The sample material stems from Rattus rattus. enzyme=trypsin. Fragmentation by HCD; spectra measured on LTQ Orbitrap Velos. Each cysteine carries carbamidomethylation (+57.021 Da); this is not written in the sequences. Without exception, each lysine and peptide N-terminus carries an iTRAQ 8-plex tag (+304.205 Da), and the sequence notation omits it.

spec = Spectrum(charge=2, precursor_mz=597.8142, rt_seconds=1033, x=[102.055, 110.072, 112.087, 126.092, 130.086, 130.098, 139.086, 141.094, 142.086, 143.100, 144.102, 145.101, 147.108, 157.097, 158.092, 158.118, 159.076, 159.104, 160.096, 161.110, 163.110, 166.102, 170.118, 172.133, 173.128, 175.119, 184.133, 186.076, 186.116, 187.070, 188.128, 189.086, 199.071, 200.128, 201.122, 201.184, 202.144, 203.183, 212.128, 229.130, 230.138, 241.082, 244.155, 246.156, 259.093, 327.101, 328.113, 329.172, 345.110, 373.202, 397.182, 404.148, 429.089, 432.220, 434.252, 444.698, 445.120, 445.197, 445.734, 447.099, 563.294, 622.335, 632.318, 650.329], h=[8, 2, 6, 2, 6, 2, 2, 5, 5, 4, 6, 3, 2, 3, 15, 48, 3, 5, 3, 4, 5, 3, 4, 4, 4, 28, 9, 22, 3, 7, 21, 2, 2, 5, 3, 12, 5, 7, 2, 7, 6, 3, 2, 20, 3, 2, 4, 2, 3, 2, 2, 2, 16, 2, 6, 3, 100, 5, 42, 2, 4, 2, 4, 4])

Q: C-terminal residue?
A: Arginine, i.e. R.

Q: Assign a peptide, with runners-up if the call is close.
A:
1. EESLGEAR, secure

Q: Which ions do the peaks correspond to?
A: 175.119 = y1; 246.156 = y2; 158.092 = y1-NH3; 102.055 = imm. E; 229.130 = y2-NH3; 434.252 = b1; 112.087 = imm. R-NH3; 563.294 = b2; 650.329 = b3; 432.220 = y4; 622.335 = a3